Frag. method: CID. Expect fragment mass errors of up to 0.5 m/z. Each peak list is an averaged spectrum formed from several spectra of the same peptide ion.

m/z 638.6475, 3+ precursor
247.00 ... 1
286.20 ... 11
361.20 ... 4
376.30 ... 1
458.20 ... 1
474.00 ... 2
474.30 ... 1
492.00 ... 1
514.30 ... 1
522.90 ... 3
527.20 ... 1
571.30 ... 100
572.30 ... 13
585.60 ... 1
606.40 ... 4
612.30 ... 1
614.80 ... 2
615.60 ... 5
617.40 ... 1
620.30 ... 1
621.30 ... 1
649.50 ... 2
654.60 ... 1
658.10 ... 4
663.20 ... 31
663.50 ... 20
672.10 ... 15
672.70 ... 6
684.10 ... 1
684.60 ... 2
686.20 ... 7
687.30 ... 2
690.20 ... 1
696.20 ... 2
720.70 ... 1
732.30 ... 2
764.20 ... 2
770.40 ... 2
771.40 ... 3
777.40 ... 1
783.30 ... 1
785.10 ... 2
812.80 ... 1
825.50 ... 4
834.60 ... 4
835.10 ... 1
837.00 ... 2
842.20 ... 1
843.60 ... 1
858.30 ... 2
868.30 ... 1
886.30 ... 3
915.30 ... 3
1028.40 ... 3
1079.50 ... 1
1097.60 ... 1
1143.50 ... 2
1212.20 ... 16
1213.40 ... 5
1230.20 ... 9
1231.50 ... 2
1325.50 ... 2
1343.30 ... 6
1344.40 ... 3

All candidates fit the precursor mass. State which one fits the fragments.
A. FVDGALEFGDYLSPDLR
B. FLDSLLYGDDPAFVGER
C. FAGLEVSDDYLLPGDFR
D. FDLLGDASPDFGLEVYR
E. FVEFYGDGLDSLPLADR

FVEFYGDGLDSLPLADR, labeled E. Compare the matched b and y ions: 3 for A, 2 for B, 3 for C, 3 for D and 20 for E.

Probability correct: 99%
Peaks accounted for: 571.30 y5; 663.20 b12-H2O^2+; 672.10 b12^2+; 286.20 y5^2+; 1230.20 b11; 686.20 b5; 615.60 b11^2+; 834.60 y15^2+; 825.50 y15-H2O^2+; 361.20 y3; 886.30 y8; 1028.40 b9; 771.40 y7; 915.30 b8; 474.00 y4; 687.30 b5 13C; 858.30 b7; 614.80 y12^2+